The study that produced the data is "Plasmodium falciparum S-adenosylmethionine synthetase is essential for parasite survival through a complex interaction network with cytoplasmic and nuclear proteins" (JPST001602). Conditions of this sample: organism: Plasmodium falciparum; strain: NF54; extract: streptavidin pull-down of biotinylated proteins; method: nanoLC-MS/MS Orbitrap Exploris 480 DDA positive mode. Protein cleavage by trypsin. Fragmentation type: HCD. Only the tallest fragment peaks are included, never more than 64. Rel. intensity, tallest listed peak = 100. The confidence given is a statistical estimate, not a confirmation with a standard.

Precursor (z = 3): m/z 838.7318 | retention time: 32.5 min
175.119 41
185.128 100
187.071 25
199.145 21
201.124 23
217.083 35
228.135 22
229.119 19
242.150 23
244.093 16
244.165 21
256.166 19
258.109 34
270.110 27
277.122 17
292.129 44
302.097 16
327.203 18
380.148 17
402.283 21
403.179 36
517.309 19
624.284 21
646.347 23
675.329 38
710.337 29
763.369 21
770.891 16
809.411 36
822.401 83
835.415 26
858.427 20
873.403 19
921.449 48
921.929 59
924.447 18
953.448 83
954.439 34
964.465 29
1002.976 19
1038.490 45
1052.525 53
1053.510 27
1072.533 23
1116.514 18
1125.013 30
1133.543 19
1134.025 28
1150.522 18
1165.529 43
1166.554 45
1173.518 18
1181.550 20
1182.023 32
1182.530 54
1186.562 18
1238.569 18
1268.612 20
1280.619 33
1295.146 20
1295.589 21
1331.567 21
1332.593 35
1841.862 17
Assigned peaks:
  710.337 y(6)
  873.403 y(7)
  1332.593 y(12)
  964.465 y(17) 2+
  1165.529 y(21) 2+
  185.128 b(2)
  242.150 b(3)
  1002.976 b(19) 2+
Plausible peptides:
- ALGEDTPFTHISGSEVYSLEM(+15.99)SK - 0.90
PTMs: oxidation on M21
Calculated mass: 2513.1632 Da
Share of listed intensity explained: 16%
Observed mass: 2513.174 Da
Residues whose order the peaks leave open: A1-L2, E4-T6, P7-I11, S12-V16, S18-L19, E20-K23
Looks chimeric with: VVQEETKEENFEVMFNDDALK/3 at m/z 838.73, with b(2) 199.145, b(3) 327.203, y(6) 675.329, y(7) 822.401, y(10) 1181.550, b(10) 1186.562